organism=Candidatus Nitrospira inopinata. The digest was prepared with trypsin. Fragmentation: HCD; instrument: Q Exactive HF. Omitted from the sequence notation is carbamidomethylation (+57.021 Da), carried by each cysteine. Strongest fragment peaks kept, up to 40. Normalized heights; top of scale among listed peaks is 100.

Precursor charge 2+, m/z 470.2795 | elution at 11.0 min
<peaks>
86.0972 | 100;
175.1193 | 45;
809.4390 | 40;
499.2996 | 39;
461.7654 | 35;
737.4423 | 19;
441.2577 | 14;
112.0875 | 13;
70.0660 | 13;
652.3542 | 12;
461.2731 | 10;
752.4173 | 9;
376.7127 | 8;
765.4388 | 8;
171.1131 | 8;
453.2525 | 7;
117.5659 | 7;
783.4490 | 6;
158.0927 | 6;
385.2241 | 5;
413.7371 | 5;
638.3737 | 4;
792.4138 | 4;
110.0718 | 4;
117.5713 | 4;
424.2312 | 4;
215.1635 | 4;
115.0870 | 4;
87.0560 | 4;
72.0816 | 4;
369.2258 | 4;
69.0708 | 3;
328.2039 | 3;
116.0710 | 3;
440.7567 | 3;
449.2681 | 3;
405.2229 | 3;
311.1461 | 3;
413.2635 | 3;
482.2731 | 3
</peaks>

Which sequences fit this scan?
IGNRPNLR
Confidence: confident, 99%

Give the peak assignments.
y1 (175.1193), y4 (499.2996), y5²⁺ (328.2039), y6²⁺ (385.2241), y7²⁺ (413.7371), b2 (171.1131), b4 (441.2577), b6 (652.3542), b7 (765.4388), y1-NH3 (158.0927), y4-NH3 (482.2731), y5-NH3 (638.3737), y6-NH3 (752.4173), y6-NH3²⁺ (376.7127), y7-NH3 (809.4390), y7-NH3²⁺ (405.2229), b4-NH3 (424.2312), a4 (413.2635), a7 (737.4423), precursor-H2O²⁺ (461.2731), precursor-NH3²⁺ (461.7654), imm(P) (70.0660), imm(L/I) (86.0972), imm(N) (87.0560), imm(R-NH3) (112.0875)

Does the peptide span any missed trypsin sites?
No.

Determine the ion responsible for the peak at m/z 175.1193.
The ion y1 gives the peak at m/z 175.1193; it corresponds to the last residue (R), charge 1+.